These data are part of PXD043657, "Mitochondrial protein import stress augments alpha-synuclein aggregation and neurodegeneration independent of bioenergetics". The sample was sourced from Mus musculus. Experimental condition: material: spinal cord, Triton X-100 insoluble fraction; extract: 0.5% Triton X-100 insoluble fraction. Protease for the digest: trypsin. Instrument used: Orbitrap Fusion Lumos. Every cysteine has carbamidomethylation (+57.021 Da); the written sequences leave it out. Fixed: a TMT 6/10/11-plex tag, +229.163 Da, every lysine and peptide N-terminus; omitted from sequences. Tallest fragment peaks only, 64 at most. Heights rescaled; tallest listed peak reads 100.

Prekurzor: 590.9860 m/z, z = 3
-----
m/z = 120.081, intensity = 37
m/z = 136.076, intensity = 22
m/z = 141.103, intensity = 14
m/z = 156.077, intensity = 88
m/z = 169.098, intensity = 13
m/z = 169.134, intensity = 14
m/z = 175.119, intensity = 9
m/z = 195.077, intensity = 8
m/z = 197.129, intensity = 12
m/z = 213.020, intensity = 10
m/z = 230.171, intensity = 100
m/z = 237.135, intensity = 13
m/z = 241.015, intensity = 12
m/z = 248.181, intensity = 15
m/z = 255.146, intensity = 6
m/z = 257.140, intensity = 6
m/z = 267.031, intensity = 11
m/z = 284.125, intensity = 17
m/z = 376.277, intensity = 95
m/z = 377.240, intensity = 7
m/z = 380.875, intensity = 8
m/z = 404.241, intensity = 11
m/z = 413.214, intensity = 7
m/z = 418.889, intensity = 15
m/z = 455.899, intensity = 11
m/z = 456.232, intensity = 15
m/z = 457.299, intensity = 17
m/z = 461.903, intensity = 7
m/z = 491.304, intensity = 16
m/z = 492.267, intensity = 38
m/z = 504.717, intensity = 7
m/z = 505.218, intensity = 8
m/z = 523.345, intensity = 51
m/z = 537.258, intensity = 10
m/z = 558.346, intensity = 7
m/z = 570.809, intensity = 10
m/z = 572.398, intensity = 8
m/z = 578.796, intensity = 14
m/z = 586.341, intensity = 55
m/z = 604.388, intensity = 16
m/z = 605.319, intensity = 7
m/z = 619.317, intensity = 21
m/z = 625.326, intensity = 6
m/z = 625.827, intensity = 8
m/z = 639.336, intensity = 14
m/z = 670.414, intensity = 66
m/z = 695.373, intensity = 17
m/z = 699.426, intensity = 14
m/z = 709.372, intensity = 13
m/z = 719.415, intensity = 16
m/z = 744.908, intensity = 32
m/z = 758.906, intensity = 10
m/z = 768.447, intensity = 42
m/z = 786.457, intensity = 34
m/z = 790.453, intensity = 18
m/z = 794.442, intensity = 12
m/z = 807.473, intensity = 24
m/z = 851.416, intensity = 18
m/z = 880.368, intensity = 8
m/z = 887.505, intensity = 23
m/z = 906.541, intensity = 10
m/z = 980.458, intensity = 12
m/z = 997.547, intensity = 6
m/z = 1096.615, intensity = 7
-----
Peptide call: FDFPDELRPAVVH, firm
Modifications: only the fixed ones
Molecular formula: C80[13C]4H124N19[15N]O22
Error: +3.3 ppm
Bond coverage: 9 of 12
Source protein: Myelin-associated glycoprotein (Mag, P20917)
Residues: 44-56
Organism: Mus musculus
Neutral mass: 1769.936 Da
Labelled peaks: 230.171 intact tag | 156.077 y1+ | 492.267 b2+ | 120.081 immonium F | 851.416 b5+ | 639.336 b3+ | 237.135 y2-H2O+ | 709.372 b10++ | 980.458 b6+ | 758.906 b11++ | 625.827 b8++ iso1 | 377.240 b1+ | 625.326 b8++ | 255.146 y2+